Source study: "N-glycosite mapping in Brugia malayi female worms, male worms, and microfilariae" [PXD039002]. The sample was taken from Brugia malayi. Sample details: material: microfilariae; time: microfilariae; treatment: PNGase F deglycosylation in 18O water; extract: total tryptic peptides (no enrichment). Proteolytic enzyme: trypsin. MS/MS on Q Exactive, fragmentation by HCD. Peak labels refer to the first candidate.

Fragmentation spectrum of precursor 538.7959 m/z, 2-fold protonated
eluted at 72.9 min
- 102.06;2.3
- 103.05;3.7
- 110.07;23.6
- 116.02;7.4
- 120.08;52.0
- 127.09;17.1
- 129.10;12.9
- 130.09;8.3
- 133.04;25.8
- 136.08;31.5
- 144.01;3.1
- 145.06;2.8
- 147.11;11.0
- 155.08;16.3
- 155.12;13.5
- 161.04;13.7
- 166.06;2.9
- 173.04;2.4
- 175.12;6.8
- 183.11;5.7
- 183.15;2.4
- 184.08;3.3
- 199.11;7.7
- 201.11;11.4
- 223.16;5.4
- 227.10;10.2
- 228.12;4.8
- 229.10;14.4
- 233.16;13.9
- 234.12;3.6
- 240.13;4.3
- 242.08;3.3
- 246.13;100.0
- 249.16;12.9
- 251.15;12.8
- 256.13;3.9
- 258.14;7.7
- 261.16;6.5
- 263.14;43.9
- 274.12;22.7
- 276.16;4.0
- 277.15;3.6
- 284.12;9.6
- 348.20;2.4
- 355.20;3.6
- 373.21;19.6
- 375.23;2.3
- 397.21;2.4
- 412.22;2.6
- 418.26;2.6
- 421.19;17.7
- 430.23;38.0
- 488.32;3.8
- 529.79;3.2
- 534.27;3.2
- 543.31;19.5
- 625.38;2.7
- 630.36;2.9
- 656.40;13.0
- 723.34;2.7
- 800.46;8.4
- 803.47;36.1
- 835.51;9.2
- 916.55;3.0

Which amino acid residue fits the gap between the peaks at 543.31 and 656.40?
That is a gap of 113.09, so it matches leucine or isoleucine (L/I) (residue mass 113.08).

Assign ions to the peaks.
147.11: y1+, 276.16: y2+, 373.21: y3+, 430.23: y4+, 543.31: y5+, 656.40: y6+, 803.47: y7+, 916.55: y8+, 274.12: b2+, 421.19: b3+, 534.27: b4+, 129.10: y1-H2O+, 130.09: y1-NH3+, 258.14: y2-H2O+, 355.20: y3-H2O+, 412.22: y4-H2O+, 133.04: a1+, 246.13: a2+, 529.79: parent-H2O++, 127.09: internal GP-CO, 155.08: internal GP, 199.11: internal PE-CO, 227.10: internal PE, 233.16: internal LF-CO, 261.16: internal LF, 284.12: internal GPE, 397.21: internal IGPE, 102.06: imm E, 120.08: imm F

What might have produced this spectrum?
C[+57.0215]LFIIGPEK (confidence 0.99)

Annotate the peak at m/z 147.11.
The identity of the m/z 147.11 peak is y1+: the last residue (K), charge 1+.